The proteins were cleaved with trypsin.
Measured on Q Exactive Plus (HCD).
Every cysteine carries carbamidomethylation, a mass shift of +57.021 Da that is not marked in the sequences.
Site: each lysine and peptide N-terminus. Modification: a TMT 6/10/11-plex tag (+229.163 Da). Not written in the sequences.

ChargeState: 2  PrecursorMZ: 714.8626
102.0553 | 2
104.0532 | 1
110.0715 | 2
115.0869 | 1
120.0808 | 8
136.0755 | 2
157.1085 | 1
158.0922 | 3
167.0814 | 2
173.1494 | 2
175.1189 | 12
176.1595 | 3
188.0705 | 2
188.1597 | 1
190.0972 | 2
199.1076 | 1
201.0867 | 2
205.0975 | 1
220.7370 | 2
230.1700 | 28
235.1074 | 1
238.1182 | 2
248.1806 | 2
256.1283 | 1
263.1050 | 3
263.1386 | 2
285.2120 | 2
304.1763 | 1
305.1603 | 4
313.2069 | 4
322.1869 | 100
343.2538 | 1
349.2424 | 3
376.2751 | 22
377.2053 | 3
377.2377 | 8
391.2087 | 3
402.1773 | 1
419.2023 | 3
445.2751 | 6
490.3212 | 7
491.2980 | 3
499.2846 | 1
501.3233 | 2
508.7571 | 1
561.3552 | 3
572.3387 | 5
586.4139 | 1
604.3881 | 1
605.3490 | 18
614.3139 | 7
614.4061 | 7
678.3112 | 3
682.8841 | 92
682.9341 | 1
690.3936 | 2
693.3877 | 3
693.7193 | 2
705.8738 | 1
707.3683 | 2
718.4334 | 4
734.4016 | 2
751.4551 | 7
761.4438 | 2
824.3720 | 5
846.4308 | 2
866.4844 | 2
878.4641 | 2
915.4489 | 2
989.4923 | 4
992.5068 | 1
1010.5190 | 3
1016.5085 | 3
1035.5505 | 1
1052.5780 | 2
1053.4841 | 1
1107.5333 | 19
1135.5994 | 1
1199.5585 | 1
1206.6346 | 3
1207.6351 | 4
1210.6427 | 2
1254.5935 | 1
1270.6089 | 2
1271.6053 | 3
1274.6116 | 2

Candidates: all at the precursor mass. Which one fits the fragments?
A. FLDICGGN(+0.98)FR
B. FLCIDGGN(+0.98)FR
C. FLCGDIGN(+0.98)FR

(A)
Counting the matched b and y ions gives 11 for A, 8 for B and 8 for C.

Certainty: 99%
Assigned peaks: 175.1189 -> y(1); 322.1869 -> y(2); 824.3720 -> y(7); 377.2377 -> b(1); 490.3212 -> b(2); 605.3490 -> b(3); 718.4334 -> b(4); 878.4641 -> b(5); 992.5068 -> b(7); 1107.5333 -> b(8); 1254.5935 -> b(9); 157.1085 -> y(1)-H2O; 158.0922 -> y(1)-NH3; 304.1763 -> y(2)-H2O; 305.1603 -> y(2)-NH3; 419.2023 -> y(3)-H2O; 349.2424 -> a(1); 120.0808 -> Imm-F; 230.1700 -> tag ion